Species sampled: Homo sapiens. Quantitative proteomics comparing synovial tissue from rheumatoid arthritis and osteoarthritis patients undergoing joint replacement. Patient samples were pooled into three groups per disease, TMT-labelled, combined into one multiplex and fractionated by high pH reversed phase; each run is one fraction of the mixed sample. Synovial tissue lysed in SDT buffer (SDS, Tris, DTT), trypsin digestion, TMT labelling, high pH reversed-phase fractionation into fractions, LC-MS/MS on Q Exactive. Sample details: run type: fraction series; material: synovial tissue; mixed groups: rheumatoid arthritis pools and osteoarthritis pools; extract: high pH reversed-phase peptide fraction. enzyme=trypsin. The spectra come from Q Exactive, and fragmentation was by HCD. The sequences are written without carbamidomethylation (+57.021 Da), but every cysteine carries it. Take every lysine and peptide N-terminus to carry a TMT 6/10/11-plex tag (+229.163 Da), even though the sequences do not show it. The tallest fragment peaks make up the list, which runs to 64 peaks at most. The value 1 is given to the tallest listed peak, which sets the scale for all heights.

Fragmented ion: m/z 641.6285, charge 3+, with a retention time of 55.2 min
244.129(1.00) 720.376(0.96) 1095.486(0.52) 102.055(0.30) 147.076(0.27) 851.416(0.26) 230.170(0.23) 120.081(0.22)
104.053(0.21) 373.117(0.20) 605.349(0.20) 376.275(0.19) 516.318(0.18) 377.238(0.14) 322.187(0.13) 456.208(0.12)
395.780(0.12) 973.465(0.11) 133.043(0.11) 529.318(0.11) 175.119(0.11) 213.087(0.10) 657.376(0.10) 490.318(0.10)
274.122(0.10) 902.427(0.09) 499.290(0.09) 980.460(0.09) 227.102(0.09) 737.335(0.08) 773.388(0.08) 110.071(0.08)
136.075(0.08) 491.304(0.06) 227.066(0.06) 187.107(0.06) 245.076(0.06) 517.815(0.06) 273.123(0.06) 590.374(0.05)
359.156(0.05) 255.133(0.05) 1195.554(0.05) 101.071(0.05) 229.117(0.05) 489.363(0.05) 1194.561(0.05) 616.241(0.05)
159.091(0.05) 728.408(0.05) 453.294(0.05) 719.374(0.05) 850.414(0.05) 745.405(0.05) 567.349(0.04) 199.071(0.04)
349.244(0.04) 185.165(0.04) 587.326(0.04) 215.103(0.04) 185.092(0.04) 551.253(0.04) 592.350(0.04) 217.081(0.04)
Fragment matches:
y1 147.076
y2 244.129
y3 359.156
y4 456.208
y5 616.241
b1 377.238
b2 490.318
b3 605.349
b4 720.376
b5 851.416
b6 980.460
b7 1095.486
b8 1194.561
y2-NH3 227.102
a1 349.244
internal-PD-CO 185.092
internal-DV-CO 187.107
internal-PD 213.087
internal-DV 215.103
internal-ED-CO 217.081
internal-ED-H2O 227.066
internal-ID 229.117
internal-ED 245.076
internal-LC 274.122
internal-CPD 373.117
imm(Q) 101.071
imm(E) 102.055
imm(M) 104.053
imm(F) 120.081
imm(C(cam)) 133.043
intact tag 230.170
b8 isotope 1195.554
Top candidate: FIDDMEDVLCPDPQ
Confidence: 99%
Molecular formula: C80[13C]4H128N17[15N]O29S2
Calculated monoisotopic mass: 1921.8641 Da
Precursor error: -0.2 ppm
Explained intensity: 71%
Bonds covered: 13 of 13
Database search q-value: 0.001
Neutral mass: 1921.864 Da
Residues whose order the peaks leave open: none